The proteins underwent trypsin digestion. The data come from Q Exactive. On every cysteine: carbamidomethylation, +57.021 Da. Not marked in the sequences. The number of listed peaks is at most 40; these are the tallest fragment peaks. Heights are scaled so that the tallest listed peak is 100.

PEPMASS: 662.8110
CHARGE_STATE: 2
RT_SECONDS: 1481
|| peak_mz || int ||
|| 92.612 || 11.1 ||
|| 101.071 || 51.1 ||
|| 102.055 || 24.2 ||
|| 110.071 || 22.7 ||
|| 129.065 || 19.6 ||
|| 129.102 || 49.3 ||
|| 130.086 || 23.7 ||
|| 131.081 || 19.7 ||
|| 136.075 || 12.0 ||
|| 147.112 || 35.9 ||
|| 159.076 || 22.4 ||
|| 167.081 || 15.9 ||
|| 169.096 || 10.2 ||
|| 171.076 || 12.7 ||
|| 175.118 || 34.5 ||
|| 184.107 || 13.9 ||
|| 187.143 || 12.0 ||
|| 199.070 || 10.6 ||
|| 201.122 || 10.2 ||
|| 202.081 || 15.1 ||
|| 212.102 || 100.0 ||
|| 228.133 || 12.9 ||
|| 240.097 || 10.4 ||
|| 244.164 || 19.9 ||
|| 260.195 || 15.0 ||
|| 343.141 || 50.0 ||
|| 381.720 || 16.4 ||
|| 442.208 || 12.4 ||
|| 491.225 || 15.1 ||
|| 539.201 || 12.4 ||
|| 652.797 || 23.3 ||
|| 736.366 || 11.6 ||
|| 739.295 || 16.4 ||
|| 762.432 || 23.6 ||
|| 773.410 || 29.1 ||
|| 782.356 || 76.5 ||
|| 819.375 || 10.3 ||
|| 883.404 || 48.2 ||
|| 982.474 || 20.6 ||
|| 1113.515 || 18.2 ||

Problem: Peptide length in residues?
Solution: Length: 12 residues.

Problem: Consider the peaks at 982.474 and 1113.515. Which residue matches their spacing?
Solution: Subtraction gives 131.041, which matches the residue mass of methionine (M) (131.040).

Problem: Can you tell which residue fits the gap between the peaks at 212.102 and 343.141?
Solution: A difference of 131.039 is observed; it matches methionine (M), residue mass 131.040.

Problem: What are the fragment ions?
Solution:
147.112	y1
244.164	y2
491.225	y4
782.356	y7
883.404	y8
982.474	y9
1113.515	y10
212.102	b2
343.141	b3
442.208	b4
129.102	y1-H2O
130.086	y1-NH3
184.107	a2
201.122	int(VT)
539.201	int(PGHSC)
110.071	immonium H

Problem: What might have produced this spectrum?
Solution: PNMVTPGHSCPK [confident, 99%]

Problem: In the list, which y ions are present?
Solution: y1, y2, y4, y7, y8, y9 and y10.